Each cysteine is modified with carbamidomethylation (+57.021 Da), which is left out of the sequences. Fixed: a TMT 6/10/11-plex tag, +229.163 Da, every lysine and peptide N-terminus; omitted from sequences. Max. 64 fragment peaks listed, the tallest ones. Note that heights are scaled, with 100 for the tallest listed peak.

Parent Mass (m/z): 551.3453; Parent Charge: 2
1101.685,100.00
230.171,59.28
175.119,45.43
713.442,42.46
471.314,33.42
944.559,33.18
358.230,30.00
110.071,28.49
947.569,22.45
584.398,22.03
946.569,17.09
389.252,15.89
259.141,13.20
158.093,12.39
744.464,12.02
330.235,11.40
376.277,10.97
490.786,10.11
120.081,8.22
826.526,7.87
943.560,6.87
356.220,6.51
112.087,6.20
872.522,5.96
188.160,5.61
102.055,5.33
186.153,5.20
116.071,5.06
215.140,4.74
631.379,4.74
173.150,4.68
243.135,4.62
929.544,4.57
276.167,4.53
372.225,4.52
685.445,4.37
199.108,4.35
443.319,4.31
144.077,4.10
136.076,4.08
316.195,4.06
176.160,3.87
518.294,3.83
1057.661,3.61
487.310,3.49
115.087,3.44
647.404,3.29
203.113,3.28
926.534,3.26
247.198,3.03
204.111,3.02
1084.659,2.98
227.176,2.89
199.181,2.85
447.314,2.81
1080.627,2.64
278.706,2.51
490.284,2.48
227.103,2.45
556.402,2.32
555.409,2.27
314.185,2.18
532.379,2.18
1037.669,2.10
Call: QLIELTR (99%)
Molecular formula: C46[13C]4H89N12[15N]O14 | Mass error: +0.4 ppm | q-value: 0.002 | Organism: Homo sapiens | Precursor neutral mass: 1100.676 Da
Explained peaks: 175.12 = y1, 276.17 = y2, 389.25 = y3, 518.29 = y4, 631.38 = y5, 316.20 = y5++, 744.46 = y6, 358.23 = b1, 471.31 = b2, 584.40 = b3, 713.44 = b4, 826.53 = b5, 158.09 = y1-NH3, 259.14 = y2-NH3, 372.23 = y3-NH3, 330.24 = a1, 443.32 = a2, 556.40 = a3, 685.45 = a4, 1101.69 = prec, 356.22 = internal LIE, 102.06 = E immonium, 112.09 = R-NH3 immonium, 230.17 = cleaved tag

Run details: The sample comes from Homo sapiens. Recorded for this sample: strain: iPSC line with NKX2-1 GFP and SFTPC tdTomato reporters; material: iPSC-derived alveolar epithelial type 2 cells; genotype: doxycycline-inducible KRAS G12D in AAVS1; extract: whole proteome; tmt mix: doxycycline vs vehicle. Enzyme used for proteolysis: trypsin. Acquisition instrument: Q Exactive HF-X. Where isotope peaks gave a fragment's charge, it was converted to its singly charged m/z.